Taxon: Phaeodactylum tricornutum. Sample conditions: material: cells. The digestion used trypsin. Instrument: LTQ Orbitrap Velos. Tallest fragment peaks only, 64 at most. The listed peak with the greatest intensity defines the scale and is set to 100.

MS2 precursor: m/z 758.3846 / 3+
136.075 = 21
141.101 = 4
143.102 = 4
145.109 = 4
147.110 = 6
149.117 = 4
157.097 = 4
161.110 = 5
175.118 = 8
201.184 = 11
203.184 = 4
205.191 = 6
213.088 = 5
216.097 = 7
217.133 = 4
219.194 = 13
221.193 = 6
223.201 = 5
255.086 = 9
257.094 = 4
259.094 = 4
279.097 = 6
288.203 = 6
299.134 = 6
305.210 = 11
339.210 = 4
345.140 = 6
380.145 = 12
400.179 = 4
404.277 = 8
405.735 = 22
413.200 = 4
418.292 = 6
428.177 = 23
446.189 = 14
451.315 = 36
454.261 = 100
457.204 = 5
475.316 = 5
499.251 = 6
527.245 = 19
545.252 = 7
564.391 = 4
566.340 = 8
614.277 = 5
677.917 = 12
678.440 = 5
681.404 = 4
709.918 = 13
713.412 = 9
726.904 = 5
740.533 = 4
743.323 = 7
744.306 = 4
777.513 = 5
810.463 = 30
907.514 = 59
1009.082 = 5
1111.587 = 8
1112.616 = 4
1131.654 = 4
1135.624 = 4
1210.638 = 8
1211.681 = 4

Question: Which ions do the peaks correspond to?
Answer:
y1: 451.315
y2: 566.340
y3: 713.412
y4: 810.463
y4²⁺: 405.735
y5: 907.514
y5²⁺: 454.261
y7: 1135.624
b3: 345.140
b4: 446.189
b5: 545.252
b2-H2O: 213.088
b4-H2O: 428.177
b5-H2O: 527.245
b6-H2O: 614.277
b7-H2O: 743.323
b7-NH3: 744.306
int TN: 216.097
int YD: 279.097
int TYD: 380.145
int PPFD: 457.204
Imm-Y: 136.075
tag ion: 305.210

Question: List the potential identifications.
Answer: [Acetyl]-STNTVSEITYDLPPFDK[iTRAQ8plex] 0.99

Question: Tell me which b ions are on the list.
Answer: b3, b4 and b5.